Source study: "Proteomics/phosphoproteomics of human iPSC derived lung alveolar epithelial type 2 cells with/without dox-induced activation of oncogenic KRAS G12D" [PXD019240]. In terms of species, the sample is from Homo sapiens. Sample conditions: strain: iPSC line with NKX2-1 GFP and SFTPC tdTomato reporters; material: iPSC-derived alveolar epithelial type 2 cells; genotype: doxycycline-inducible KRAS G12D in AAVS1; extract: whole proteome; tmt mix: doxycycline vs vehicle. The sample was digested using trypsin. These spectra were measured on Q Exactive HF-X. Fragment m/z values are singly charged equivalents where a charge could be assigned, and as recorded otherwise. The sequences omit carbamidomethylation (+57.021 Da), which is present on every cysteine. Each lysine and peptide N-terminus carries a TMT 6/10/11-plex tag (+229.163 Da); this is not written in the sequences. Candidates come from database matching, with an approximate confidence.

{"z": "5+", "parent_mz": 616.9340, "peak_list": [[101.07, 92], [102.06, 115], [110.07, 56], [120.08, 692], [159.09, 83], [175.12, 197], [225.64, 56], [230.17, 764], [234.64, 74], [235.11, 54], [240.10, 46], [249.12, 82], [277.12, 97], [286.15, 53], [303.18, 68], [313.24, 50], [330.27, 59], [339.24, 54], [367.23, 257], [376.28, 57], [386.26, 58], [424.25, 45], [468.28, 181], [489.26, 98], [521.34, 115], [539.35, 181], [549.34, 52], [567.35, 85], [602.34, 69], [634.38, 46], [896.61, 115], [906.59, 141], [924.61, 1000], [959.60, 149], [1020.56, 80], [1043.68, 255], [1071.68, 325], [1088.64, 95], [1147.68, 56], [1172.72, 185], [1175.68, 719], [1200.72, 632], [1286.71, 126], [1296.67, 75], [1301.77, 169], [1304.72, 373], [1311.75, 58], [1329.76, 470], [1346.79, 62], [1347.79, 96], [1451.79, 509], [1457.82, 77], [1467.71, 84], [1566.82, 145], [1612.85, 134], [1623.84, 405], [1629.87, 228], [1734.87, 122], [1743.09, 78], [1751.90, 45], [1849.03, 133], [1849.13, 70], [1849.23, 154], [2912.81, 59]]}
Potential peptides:
  HTVKFEEQGDFESEKLWQR [very high, 99%]
PTMs: only the fixed ones
Mass error: +0.0 ppm
Explained intensity: 87%
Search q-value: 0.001
Protein's organism: Homo sapiens
Order taken from the database: none
Assigned peaks:
175.12	y1
303.18	y2
489.26	y3
602.34	y4
959.60	y5
1088.64	y6
1175.68	y7
1304.72	y8
1451.79	y9
1566.82	y10
1623.84	y11
1751.90	y12
367.23	b1
468.28	b2
234.64	b2++
567.35	b3
924.61	b4
1071.68	b5
1200.72	b6
1329.76	b7
1457.82	b8
1629.87	b10
286.15	y2-NH3
1286.71	y8-H2O
1734.87	y12-NH3
225.64	b2-H2O++
549.34	b3-H2O
906.59	b4-H2O
1311.75	b7-H2O
1612.85	b10-NH3
339.24	a1
539.35	a3
896.61	a4
1043.68	a5
1172.72	a6
1301.77	a7
249.12	internal FE-CO
277.12	internal FE
634.38	internal KFE
101.07	Q immonium
102.06	E immonium
110.07	H immonium
120.08	F immonium
159.09	W immonium
230.17	whole tag